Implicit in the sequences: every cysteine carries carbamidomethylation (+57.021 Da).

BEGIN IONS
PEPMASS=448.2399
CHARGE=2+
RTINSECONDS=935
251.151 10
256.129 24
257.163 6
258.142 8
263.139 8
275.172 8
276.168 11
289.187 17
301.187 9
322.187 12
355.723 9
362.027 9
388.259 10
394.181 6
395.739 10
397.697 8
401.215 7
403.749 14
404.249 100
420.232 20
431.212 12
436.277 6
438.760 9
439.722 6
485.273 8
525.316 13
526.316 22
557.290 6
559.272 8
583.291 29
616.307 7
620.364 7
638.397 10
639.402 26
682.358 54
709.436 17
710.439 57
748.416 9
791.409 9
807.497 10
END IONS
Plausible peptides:
1. NVVYMAAK, high
Mods: none
Monoisotopic mass: 894.4633 Da
Precursor mass error: +2.1 ppm
Matched intensity: 20%
Bond coverage: 4 of 7
Protein match: diguanylate cyclase (MXAN_4463, Q1D3Y9)
Location: 434-441
Taxon: Myxococcus xanthus
Measured neutral mass: 894.465 Da
Order not fixed by the main ion series: N1-V2, A6-K8
Peak identities: y3 (289.187), y4 (420.232), precursor-NH3^2 (439.722), y5 (583.291), y6 (682.358)

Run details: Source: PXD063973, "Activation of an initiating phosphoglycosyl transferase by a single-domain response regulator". This sample is of Myxococcus xanthus DK 1622 origin. For digestion, trypsin was used. Which instrument and fragmentation? Orbitrap Exploris 480 and HCD.